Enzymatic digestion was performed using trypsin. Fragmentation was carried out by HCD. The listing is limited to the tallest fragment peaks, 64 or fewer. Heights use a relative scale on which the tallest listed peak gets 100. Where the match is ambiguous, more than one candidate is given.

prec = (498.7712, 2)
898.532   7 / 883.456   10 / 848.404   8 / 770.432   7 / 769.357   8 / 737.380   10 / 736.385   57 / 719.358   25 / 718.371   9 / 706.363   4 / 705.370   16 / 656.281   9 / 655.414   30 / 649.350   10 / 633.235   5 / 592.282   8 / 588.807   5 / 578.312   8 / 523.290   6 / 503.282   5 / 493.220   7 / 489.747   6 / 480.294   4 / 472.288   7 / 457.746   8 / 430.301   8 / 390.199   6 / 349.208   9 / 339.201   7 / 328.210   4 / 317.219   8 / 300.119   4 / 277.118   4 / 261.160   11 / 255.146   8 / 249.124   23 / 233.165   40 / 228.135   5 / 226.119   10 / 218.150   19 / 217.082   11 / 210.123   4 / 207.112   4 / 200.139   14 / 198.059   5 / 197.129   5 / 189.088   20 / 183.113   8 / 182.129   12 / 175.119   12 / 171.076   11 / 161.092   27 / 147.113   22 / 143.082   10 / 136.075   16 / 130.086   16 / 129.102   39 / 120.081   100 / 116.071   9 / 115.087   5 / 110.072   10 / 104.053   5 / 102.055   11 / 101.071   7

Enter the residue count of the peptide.
The peptide is 9 residues long.

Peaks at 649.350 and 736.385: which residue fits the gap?
A gap of 87.035 fits serine (S), residue mass 87.032.

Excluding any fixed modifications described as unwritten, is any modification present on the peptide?
No.

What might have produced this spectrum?
LFSATQTTK (near certain)

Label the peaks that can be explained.
* 101.071 = immonium Q
* 120.081 = immonium F
* 129.102 = y1-H2O
* 130.086 = y1-NH3
* 147.113 = y1
* 233.165 = a2
* 261.160 = b2
* 349.208 = y3
* 578.312 = y5
* 649.350 = y6
* 718.371 = y7-H2O
* 719.358 = y7-NH3
* 736.385 = y7
* 883.456 = y8

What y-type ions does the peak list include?
y1, y3, y5, y6, y7 and y8.